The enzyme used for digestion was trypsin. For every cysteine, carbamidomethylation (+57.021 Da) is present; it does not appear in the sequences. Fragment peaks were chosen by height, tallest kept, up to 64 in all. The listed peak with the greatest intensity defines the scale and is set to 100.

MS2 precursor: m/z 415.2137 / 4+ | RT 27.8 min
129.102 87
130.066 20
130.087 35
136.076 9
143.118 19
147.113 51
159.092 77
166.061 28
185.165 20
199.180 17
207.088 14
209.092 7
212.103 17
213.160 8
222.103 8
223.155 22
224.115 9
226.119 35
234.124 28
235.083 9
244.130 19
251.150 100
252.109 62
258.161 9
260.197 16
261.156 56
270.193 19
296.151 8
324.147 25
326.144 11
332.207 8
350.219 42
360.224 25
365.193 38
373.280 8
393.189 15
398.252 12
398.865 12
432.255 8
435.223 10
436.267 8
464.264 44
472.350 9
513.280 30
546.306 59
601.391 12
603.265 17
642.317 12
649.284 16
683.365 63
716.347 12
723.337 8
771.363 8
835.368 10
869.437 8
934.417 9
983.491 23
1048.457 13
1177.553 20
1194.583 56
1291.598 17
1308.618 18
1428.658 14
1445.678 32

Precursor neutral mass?
The calculation (m/z − 1.00728) × 4 returns 1656.826 Da.

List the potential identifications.
#1 VLHNPNNWHWVNK: 99%

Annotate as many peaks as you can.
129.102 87 y1-H2O
130.066 20 ?
130.087 35 y1-NH3
136.076 9 ?
143.118 19 ?
147.113 51 y1
159.092 77 immonium W
166.061 28 ?
185.165 20 a2
199.180 17 ?
207.088 14 ?
209.092 7 ?
212.103 17 int(NP)
213.160 8 b2
222.103 8 ?
223.155 22 int(LH-CO)
224.115 9 int(HN-CO)
226.119 35 ?
234.124 28 ?
235.083 9 ?
244.130 19 y2-NH3
251.150 100 int(LH)
252.109 62 int(HN)
258.161 9 ?
260.197 16 ?
261.156 56 y2
270.193 19 ?
296.151 8 int(WH-CO)
324.147 25 int(WH)
326.144 11 int(NPN)
332.207 8 b3-H2O
350.219 42 b3
360.224 25 y3
365.193 38 int(LHN)
373.280 8 ?
393.189 15 ?
398.252 12 ?
398.865 12 y9+++
432.255 8 ?
435.223 10 y6++
436.267 8 a4
464.264 44 b4
472.350 9 ?
513.280 30 ?
546.306 59 y4
601.391 12 ?
603.265 17 ?
642.317 12 ?
649.284 16 int(PNNWH)
683.365 63 y5
716.347 12 ?
723.337 8 y11++
771.363 8 y12-NH3++
835.368 10 int(PNNWHW)
869.437 8 y6
934.417 9 ?
983.491 23 y7
1048.457 13 ?
1177.553 20 y9-NH3
1194.583 56 y9
1291.598 17 y10-NH3
1308.618 18 y10
1428.658 14 y11-NH3
1445.678 32 y11
Probably co-isolated: RLQDEEVILK [z=3] - 260.197 (y2) | 270.193 (b2) | 373.280 (y3) | 398.252 (b3) | 472.350 (y4) | 513.280 (b4) | 601.391 (y5) | 642.317 (b5)